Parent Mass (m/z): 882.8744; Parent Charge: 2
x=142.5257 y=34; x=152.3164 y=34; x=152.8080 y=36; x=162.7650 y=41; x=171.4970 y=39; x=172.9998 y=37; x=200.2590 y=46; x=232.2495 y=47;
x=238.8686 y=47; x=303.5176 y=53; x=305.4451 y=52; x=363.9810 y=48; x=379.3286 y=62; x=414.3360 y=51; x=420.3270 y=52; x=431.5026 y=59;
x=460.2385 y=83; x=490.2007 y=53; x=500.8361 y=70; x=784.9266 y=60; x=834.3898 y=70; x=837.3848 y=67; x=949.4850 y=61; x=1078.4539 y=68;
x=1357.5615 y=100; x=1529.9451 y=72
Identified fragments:
  460.2385 y4
  1078.4539 y10
Candidate: LNDSQEASDETDPSEK
ID confidence: 60%
Measured neutral mass: 1763.734 Da

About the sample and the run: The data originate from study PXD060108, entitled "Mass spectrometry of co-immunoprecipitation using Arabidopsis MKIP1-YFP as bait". Sample species: Arabidopsis thaliana. Recorded for this sample: strain: Col-0; extract: anti-YFP co-immunoprecipitate. Proteins were cut into peptides with trypsin. MS instrument: Q Exactive. Fragments with a clear isotope pattern were recalculated as singly charged ions.